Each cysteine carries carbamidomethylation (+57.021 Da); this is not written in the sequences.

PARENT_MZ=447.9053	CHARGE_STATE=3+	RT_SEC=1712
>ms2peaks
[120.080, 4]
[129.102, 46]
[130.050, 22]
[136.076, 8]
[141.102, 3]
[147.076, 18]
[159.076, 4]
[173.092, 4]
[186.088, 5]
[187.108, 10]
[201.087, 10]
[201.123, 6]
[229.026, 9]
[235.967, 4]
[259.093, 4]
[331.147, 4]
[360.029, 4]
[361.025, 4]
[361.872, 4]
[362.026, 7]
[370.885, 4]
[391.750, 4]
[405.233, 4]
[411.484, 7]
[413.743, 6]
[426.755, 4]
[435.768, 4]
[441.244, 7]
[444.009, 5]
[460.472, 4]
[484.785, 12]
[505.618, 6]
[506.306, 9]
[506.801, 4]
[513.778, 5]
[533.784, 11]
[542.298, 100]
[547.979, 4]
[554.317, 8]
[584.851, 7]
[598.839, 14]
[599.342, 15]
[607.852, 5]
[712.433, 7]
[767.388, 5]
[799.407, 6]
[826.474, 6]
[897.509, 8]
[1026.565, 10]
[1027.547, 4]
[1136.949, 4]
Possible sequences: {"KVKGADINAEEAP": 0.90}
PTMs: none
Calculated mass: 1340.6936 Da
Precursor error: +0.4 ppm
Matched intensity: 15%
Cleavages seen: 6 of 12
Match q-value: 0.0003
Protein match: Calcium/calmodulin-dependent protein kinase type IV (CAMK4, Q16566)
Observed mass: 1340.694 Da
Order not fixed by the main ion series: K1-D6, A12-P13
Ions assigned: y2 (187.108), b8-NH3++ (405.233), b8++ (413.743), b10++ (513.778), b6 (599.342), b7 (712.433), b8 (826.474), b9 (897.509), b10 (1026.565)

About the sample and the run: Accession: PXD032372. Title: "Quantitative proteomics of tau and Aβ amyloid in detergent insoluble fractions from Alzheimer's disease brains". Derived from Homo sapiens. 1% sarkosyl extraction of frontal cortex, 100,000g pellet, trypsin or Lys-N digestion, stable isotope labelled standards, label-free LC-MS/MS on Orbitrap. The enzyme used for digestion was Lys-N. Mass spectrometer Orbitrap Eclipse, fragmentation HCD.